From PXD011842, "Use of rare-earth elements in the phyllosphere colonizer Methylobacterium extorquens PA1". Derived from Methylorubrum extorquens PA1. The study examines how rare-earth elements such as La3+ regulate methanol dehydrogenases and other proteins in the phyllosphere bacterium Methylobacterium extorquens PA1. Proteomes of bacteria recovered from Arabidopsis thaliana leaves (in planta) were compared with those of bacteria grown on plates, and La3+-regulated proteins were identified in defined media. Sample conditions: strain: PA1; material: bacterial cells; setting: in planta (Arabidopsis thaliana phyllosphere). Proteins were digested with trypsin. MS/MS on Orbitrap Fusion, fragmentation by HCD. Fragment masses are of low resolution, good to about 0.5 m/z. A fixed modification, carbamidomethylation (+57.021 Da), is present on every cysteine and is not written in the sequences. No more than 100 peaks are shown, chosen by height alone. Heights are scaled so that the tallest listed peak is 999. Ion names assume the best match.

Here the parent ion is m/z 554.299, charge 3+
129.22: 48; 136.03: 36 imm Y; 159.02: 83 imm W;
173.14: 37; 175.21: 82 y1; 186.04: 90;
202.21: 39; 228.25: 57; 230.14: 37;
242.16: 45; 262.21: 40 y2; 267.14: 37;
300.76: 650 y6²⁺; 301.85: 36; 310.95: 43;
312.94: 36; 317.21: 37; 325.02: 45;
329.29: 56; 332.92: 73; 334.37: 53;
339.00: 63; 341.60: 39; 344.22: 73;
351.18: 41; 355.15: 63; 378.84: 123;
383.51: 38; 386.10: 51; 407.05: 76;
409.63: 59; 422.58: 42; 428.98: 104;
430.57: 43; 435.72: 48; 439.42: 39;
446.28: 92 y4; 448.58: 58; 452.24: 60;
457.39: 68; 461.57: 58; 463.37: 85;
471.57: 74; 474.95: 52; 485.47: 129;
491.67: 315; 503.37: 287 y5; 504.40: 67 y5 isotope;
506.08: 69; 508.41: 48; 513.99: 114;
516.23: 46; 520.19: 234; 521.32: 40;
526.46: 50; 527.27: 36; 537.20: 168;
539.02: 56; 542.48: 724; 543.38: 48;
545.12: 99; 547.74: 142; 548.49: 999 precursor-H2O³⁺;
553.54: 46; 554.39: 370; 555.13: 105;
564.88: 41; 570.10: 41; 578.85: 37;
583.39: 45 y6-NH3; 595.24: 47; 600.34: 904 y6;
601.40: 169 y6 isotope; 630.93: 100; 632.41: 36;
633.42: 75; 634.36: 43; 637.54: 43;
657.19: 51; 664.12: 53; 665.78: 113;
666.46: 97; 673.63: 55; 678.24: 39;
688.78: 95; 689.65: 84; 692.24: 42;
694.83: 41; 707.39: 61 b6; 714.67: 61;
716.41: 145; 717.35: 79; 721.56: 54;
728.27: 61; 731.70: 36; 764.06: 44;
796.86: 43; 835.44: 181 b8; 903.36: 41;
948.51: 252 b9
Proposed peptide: GYWKGDAGLLPGLASR - 0.99
PTMs: none
Molecular formula: C76H117N21O21
Calculated monoisotopic mass: 1659.8733 Da
Matched intensity: 37%
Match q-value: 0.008
Protein: Glycogen debranching enzyme (glgX, A0A1S1P9I3)
Protein positions: 428-443
Order taken from the database: G1-D6, A7-G8, L13-A14